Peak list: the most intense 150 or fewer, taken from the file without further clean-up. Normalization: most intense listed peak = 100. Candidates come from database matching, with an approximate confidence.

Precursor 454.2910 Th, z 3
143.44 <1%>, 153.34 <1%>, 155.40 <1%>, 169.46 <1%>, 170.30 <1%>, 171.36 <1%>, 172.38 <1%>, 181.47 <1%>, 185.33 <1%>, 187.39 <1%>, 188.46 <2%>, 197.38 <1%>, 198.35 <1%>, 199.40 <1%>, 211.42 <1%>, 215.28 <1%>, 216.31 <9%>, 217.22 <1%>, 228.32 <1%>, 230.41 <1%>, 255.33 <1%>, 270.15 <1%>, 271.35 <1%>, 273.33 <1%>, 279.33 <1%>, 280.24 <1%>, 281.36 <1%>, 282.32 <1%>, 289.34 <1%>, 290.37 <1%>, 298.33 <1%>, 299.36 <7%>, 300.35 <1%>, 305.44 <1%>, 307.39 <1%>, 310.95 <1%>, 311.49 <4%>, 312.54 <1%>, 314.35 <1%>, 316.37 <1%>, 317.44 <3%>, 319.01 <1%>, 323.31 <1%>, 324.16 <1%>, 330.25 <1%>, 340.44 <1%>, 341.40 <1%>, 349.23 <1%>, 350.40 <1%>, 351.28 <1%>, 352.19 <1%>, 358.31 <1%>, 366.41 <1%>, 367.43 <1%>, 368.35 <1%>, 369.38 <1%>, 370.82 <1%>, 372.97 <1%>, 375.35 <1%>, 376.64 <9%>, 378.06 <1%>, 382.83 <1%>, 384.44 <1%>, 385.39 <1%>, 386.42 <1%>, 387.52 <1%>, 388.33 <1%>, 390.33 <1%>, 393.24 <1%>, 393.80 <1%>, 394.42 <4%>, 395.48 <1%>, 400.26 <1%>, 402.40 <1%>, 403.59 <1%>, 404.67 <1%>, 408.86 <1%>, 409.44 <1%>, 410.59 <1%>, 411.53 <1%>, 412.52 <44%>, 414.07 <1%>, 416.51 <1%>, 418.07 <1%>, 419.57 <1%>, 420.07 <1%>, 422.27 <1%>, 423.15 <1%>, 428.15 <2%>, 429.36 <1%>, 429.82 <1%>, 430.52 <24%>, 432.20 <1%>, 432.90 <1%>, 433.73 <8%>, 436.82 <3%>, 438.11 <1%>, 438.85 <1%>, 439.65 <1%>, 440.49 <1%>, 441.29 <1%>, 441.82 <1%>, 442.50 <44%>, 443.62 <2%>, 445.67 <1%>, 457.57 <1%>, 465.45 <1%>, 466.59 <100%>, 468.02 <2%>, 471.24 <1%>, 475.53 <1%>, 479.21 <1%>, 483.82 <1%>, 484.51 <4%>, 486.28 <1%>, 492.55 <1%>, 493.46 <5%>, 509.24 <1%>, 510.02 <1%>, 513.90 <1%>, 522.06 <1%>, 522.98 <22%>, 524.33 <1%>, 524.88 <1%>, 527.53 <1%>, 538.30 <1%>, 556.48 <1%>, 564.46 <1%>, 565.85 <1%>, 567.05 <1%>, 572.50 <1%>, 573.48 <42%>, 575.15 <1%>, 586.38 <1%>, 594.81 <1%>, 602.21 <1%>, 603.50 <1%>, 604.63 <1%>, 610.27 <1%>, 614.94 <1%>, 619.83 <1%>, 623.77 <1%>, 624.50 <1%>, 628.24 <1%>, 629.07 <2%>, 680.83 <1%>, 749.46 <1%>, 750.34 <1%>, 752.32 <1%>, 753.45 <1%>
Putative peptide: NTTIPTK(+229.16)K(+229.16) [almost certain, 98%]
Modifications: a TMT 6/10/11-plex tag on K7 and a TMT 6/10/11-plex tag on K8; Calculated monoisotopic mass: 1359.8491 Da; Mass error: +1.5 ppm; Matched intensity: 72%; Cleavages seen: 4 of 7; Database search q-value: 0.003; Precursor neutral mass: 1359.851 Da; Residues whose order the peaks leave open: N1-T2, P5-K7
What each peak is:
y1	376.64
y4^2	466.59
y4^3	311.49
y5^2	522.98
y6^2	573.48
b2	216.31
b3	317.44
b4	430.52
b7^2	493.46
b3-H2O	299.36
b4-H2O	412.52
b7-H2O^2	484.51
a2	188.46

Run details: Biological source: Paulinella chromatophora. Spatial proteomics (LOPIT-DC) of the amoeba Paulinella chromatophora to map protein localisation, including the recently acquired photosynthetic chromatophore organelle. Four independent cultures were lysed and fractionated by differential ultracentrifugation into 10 fractions plus whole cell lysate, which were TMT-labelled and pooled per replicate. Protein digestion was performed with trypsin. Fragment spectra were generated by CID and measured on Orbitrap Fusion Lumos. MS2 resolution: low (0.5 m/z tolerance).